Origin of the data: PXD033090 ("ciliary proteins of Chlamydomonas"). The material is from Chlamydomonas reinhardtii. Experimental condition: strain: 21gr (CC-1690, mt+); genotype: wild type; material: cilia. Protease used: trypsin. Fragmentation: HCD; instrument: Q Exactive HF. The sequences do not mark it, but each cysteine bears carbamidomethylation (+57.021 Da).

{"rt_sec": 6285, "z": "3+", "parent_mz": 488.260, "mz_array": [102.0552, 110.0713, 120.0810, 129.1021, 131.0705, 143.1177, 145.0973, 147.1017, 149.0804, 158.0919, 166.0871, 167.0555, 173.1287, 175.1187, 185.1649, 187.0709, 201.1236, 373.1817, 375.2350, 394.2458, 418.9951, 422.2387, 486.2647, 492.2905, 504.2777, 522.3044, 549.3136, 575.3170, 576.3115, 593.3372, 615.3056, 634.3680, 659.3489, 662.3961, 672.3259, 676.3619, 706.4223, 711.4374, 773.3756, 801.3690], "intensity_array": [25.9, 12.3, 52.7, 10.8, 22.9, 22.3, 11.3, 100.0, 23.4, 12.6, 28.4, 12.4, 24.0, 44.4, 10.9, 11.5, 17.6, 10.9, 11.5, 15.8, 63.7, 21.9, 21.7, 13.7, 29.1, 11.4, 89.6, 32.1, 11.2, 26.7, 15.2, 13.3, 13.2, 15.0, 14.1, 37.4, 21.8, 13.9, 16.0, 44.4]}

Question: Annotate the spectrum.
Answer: y1 +R = 175.12 | y4 +GLF = 492.29 | y5 +G = 549.31 | y6 +I = 662.40 | b3 +RSE = 373.18 | b4 +I = 486.26 | b5 +E = 615.31 | b6 +G = 672.33 | b7 +E = 801.37 | y1-NH3 = 158.09 | a7 = 773.38 | immonium E = 102.06 | immonium F = 120.08

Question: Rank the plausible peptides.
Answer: RSEIEGEIGGLFR, probability 0.99